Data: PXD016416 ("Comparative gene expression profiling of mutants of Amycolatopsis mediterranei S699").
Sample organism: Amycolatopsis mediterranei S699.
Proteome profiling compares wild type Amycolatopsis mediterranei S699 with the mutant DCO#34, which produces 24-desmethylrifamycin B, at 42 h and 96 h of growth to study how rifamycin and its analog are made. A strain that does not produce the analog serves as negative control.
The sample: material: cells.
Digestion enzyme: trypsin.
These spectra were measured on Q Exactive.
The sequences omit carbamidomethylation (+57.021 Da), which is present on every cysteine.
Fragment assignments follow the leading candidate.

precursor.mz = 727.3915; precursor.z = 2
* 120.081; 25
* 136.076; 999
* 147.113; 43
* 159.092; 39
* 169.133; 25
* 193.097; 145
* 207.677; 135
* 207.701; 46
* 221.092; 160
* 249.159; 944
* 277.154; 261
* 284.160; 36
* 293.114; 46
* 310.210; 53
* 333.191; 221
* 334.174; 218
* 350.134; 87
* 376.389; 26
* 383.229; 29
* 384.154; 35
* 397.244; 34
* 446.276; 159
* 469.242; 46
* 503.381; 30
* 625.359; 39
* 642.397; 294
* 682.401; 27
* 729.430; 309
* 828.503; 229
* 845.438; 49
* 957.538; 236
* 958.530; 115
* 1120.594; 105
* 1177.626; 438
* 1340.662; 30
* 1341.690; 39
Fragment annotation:
y(1)+ 147.11
y(2)+ 333.19
y(3)+ 446.28
y(5)+ 642.40
y(6)+ 729.43
y(7)+ 828.50
y(8)+ 957.54
y(9)+ 1120.59
y(10)+ 1177.63
b(2)+ 277.15
b(3)+ 334.17
a(2)+ 249.16
int YG-CO 193.10
int YG 221.09
int VSP 284.16
int YE 293.11
int PVL 310.21
int GYE 350.13
int VSPV 383.23
int YGY 384.15
int SPVL 397.24
imm Y 136.08
imm W 159.09
Best hit: LYGYEVSPVLWK (very strong, 99%)
PTMs: none | Chemical formula: C72H104N14O18 | Calculated mass: 1452.7653 Da | Backbone bonds with an ion: 9 of 11 | Protein match: DNA topoisomerase 1 (topA, A0A9R0P769) | Residues: 175-186 | Organism: Amycolatopsis mediterranei | Observed mass: 1452.768 Da | Stretches of unproven order: L1-Y2, P8-V9